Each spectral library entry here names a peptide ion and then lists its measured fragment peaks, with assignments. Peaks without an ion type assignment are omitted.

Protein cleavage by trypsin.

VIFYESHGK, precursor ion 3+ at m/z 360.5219
m/z=102.055 | i=71 | id=Imm-E
m/z=110.071 | i=276 | id=Imm-H
m/z=120.081 | i=1000 | id=Imm-F
m/z=136.076 | i=500 | id=Imm-Y
m/z=147.113 | i=160 | id=y1+
m/z=185.165 | i=406 | id=a2+
m/z=195.089 | i=23 | id=int(HG)
m/z=204.135 | i=83 | id=y2+
m/z=213.159 | i=62 | id=b2+
m/z=225.099 | i=48 | id=int(SH)
m/z=323.183 | i=23 | id=y3-H2O+
m/z=428.229 | i=112 | id=y4+
m/z=557.268 | i=303 | id=y5+
m/z=720.329 | i=388 | id=y6+
m/z=867.402 | i=82 | id=y7+
ID confidence: high, 99%

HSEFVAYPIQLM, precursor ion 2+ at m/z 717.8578
m/z=101.070 | i=244 | id=Imm-Q
m/z=110.071 | i=279 | id=Imm-H
m/z=120.081 | i=906 | id=Imm-F
m/z=136.075 | i=393 | id=Imm-Y
m/z=150.058 | i=186 | id=y1+
m/z=263.141 | i=157 | id=y2+
m/z=339.202 | i=363 | id=int(PIQ)
m/z=373.192 | i=110 | id=y3-H2O+
m/z=466.220 | i=80 | id=b8++
m/z=501.210 | i=127 | id=b4+
m/z=600.281 | i=211 | id=b5+
m/z=653.305 | i=203 | id=b6-H2O+
m/z=671.315 | i=656 | id=b6+
m/z=806.385 | i=196 | id=a7+
m/z=834.377 | i=1000 | id=b7+
m/z=1044.514 | i=171 | id=b9+
m/z=1172.586 | i=141 | id=b10+
ID confidence: high, 99%